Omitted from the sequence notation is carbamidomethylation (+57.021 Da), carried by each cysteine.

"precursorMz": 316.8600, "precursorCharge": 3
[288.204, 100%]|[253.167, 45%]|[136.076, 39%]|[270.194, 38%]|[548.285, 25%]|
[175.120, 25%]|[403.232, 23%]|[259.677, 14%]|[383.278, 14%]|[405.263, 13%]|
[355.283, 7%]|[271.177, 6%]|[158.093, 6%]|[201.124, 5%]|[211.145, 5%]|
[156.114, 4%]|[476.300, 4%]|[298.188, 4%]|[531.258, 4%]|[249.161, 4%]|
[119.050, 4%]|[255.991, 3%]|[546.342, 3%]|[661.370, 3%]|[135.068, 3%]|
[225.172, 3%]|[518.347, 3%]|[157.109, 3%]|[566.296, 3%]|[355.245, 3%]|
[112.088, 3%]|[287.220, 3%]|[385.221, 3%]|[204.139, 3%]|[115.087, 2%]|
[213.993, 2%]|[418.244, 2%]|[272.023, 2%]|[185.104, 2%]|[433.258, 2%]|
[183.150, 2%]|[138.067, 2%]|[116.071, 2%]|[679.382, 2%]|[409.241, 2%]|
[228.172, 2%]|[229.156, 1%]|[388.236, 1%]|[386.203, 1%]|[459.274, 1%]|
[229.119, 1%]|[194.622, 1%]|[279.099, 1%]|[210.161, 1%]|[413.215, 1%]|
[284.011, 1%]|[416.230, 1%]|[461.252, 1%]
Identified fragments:
175.120 → y1 +R
288.204 → y2 +L
403.232 → y3 +D
566.296 → y4 +Y
679.382 → y5 +L
418.244 → y6++ +R
270.194 → b2 +IR
383.278 → b3 +L
546.342 → b4 +Y
661.370 → b5 +D
157.109 → y1-H2O
158.093 → y1-NH3
271.177 → y2-NH3
385.221 → y3-H2O
386.203 → y3-NH3
548.285 → y4-H2O
409.241 → y6-H2O++
253.167 → b2-NH3
355.283 → a3
518.347 → a4
201.124 → int DL-CO
229.119 → int DL
279.099 → int YD
433.258 → int RLY
112.088 → imm R-NH3
136.076 → imm Y
Best candidate: IRLYDLR (high)
Modified residues: none
Formula: C43H73N13O11
Calculated mass: 947.5553 Da
Source protein: WD repeat-containing protein 44 (WDR44, Q5JSH3)
Organism: Homo sapiens
Observed mass: 947.558 Da

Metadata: Organism: Homo sapiens. Cleavage enzyme: trypsin. Fragmentation mode: HCD.